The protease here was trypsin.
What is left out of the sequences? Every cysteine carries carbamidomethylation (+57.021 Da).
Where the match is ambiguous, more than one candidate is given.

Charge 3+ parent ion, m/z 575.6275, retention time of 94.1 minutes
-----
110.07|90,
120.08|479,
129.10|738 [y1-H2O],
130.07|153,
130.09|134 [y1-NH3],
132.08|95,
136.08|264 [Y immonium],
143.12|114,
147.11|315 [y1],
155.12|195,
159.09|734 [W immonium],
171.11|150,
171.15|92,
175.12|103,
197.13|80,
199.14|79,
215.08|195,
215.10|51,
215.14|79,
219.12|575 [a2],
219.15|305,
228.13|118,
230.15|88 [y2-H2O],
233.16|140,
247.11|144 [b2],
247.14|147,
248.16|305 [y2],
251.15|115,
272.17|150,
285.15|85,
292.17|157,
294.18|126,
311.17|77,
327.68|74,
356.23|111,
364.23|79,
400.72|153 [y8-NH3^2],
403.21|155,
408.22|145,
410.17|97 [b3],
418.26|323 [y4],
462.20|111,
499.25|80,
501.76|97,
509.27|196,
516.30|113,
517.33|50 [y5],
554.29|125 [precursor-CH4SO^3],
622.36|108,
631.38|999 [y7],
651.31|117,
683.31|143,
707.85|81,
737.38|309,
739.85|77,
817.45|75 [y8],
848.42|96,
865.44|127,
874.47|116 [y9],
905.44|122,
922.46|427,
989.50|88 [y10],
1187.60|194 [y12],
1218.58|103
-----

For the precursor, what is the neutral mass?
It is 1723.861 Da, since (m/z − 1.00728) × 3 gives that value.

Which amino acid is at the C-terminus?
Residue: lysine (K).

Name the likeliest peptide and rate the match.
M(ox)VYKPTDGWGGVGLTK (confidence 0.99)

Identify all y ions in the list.
y1, y2, y4, y5, y7, y8, y9, y10 and y12.